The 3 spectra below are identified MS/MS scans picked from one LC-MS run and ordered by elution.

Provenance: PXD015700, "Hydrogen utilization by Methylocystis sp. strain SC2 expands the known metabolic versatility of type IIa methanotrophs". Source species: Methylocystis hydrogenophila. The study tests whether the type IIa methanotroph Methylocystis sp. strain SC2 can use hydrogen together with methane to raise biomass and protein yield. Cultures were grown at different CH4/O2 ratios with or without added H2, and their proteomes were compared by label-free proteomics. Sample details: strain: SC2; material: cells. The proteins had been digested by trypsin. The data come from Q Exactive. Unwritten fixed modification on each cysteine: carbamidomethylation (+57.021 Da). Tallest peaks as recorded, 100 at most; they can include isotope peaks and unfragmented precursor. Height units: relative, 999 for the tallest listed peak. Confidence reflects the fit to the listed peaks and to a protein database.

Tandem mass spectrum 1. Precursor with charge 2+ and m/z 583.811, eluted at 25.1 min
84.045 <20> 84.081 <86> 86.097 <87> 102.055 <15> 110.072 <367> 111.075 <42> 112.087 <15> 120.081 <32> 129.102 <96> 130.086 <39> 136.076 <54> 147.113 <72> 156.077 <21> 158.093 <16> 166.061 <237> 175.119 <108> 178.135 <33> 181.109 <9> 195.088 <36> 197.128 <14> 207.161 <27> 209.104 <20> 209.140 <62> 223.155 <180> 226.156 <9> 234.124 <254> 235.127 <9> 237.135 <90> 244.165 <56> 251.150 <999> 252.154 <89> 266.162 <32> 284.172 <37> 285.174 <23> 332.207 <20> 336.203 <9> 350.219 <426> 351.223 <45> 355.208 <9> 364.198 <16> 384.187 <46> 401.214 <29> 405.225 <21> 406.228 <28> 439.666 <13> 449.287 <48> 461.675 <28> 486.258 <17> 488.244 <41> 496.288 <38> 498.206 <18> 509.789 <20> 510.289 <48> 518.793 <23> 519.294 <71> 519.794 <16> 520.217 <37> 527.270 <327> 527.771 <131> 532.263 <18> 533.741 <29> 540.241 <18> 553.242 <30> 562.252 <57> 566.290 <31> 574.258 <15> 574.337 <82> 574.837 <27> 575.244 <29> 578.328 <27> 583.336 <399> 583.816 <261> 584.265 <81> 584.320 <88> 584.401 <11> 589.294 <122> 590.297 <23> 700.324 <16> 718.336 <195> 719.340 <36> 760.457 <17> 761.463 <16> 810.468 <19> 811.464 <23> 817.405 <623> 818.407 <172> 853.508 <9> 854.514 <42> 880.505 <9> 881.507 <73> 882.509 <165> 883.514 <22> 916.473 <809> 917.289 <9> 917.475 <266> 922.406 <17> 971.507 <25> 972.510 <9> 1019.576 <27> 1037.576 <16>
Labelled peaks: 84.045 [imm. E-H2O]; 86.097 [imm. L/I]; 102.055 [imm. E]; 110.072 [imm. H]; 111.075 [imm. H 13C]; 112.087 [imm. R-NH3]; 158.093 [y1-NH3]; 175.119 [y1]; 209.140 [int(HV-CO)]; 223.155 [a2]; 237.135 [int(HV)]; 251.150 [b2]; 252.154 [b2 13C]; 332.207 [b3-H2O]; 336.203 [int(HVV)]; 350.219 [b3]; 351.223 [b3 13C]; 384.187 [y3-NH3]; 401.214 [y3]; 449.287 [b4]; 488.244 [y4]; 527.270 [y9++]; 527.771 [y9++ 13C]; 578.328 [b5]; 589.294 [y5]; 590.297 [y5 13C]; 700.324 [y6-H2O]; 718.336 [y6]; 719.340 [y6 13C]; 817.405 [y7]; 818.407 [y7 13C]; 916.473 [y8]; 917.475 [y8 13C]
Candidate peptides:
#1 LHVVETSPER 99%
Monoisotopic mass: 1165.6091 Da; Bond coverage: 8 of 9; Observed mass: 1165.607 Da

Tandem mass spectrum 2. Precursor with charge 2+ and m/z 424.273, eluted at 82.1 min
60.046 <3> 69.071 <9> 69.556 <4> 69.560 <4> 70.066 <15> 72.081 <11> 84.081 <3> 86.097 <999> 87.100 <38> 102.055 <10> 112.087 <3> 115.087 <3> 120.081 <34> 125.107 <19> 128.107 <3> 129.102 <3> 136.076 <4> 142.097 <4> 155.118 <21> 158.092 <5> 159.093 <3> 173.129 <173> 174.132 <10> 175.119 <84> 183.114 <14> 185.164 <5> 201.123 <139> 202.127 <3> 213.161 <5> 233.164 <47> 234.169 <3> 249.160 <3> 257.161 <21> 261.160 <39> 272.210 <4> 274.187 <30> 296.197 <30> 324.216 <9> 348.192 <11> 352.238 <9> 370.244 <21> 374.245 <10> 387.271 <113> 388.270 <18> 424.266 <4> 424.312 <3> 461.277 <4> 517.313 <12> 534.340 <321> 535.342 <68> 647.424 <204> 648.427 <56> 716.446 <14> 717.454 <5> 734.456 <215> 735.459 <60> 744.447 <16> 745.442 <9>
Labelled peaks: 60.046 [imm. S]; 72.081 [imm. V]; 86.097 [imm. L/I]; 87.100 [imm. L/I 13C]; 112.087 [imm. R-NH3]; 120.081 [imm. F]; 158.092 [y1-NH3]; 173.129 [a2]; 174.132 [a2 13C]; 175.119 [y1]; 183.114 [b2-H2O]; 185.164 [int(LV-CO)]; 201.123 [b2]; 202.127 [b2 13C]; 213.161 [int(LV)]; 233.164 [int(IF-CO)]; 234.169 [int(IF-CO) 13C]; 257.161 [y2-NH3]; 261.160 [int(IF)]; 274.187 [y2]; 296.197 [b3-H2O]; 324.216 [y5++]; 348.192 [int(SIF)]; 370.244 [y3-NH3]; 374.245 [int(IFL)]; 387.271 [y3]; 388.270 [y3 13C]; 461.277 [b4]; 517.313 [y4-NH3]; 534.340 [y4]; 535.342 [y4 13C]; 647.424 [y5]; 648.427 [y5 13C]; 716.446 [y6-H2O]; 717.454 [y6-H2O 13C]; 734.456 [y6]; 735.459 [y6 13C]
Candidate peptides:
#1 LSIFLVR 99%
Monoisotopic mass: 846.5327 Da; Bond coverage: 6 of 6; Observed mass: 846.531 Da

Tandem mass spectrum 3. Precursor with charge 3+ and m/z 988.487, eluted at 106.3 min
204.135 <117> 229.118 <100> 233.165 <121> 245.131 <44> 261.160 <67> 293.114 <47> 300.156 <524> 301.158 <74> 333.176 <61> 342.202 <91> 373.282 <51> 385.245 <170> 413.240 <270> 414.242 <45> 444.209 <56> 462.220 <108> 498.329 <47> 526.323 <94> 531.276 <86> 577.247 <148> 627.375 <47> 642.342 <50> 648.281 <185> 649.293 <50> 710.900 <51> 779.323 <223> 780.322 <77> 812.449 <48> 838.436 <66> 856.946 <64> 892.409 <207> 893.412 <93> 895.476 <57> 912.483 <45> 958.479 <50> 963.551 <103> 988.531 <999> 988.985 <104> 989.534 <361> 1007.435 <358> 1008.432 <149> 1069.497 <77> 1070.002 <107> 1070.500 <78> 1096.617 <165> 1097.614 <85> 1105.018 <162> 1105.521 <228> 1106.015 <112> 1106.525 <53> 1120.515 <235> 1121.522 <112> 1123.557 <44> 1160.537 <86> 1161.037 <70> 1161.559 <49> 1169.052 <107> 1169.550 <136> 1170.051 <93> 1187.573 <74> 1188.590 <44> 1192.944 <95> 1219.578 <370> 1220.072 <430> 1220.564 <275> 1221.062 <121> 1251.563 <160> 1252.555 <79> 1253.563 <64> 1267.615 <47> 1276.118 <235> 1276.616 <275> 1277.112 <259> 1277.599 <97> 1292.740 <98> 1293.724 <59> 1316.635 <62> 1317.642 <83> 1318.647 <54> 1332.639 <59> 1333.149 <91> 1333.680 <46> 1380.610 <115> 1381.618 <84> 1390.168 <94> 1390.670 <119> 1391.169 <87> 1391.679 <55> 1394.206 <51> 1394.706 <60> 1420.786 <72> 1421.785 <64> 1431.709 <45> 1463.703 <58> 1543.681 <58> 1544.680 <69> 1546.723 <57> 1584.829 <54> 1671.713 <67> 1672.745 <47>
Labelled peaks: 204.135 [y2]; 229.118 [int(LD)]; 245.131 [int(MI)]; 293.114 [int(YE)]; 300.156 [b3]; 301.158 [b3 13C]; 333.176 [y3]; 342.202 [int(LDI)]; 385.245 [a4]; 413.240 [b4]; 414.242 [b4 13C]; 444.209 [y4-H2O]; 462.220 [y4]; 498.329 [a5]; 526.323 [b5]; 577.247 [y5]; 627.375 [b6]; 648.281 [y6]; 710.900 [b14++]; 779.323 [y7]; 780.322 [y7 13C]; 856.946 [b16++]; 892.409 [y8]; 893.412 [y8 13C]; 1007.435 [y9]; 1008.432 [y9 13C]; 1069.497 [y19++]; 1070.002 [y19++ 13C]; 1070.500 [y19++ 13C2]; 1096.617 [b10]; 1097.614 [b10 13C]; 1105.018 [y20++]; 1105.521 [y20++ 13C]; 1106.015 [y20++ 13C2]; 1106.525 [y20++ 13C3]; 1120.515 [y10]; 1121.522 [y10 13C]; 1160.537 [y21-NH3++]; 1161.037 [y21-NH3++ 13C]; 1169.052 [y21++]; 1169.550 [y21++ 13C]; 1170.051 [y21++ 13C2]; 1219.578 [y22++]; 1220.072 [y22++ 13C]; 1220.564 [y22++ 13C2]; 1221.062 [y22++ 13C3]; 1251.563 [y11]; 1267.615 [y23-NH3++]; 1276.118 [y23++]; 1276.616 [y23++ 13C]; 1277.112 [y23++ 13C2]; 1292.740 [b12]; 1332.639 [y24++]; 1333.149 [y24++ 13C]; 1380.610 [y12]; 1381.618 [y12 13C]; 1390.168 [y25++]; 1390.670 [y25++ 13C]; 1391.169 [y25++ 13C2]; 1391.679 [y25++ 13C3]; 1420.786 [b14]; 1421.785 [b14 13C]; 1543.681 [y13]; 1544.680 [y13 13C]; 1671.713 [y15]
Candidate peptides:
#1 ALDILTQANRPVGAYEMIDLMADEEGK 99%
Monoisotopic mass: 2962.4416 Da; Bond coverage: 21 of 26; Observed mass: 2962.439 Da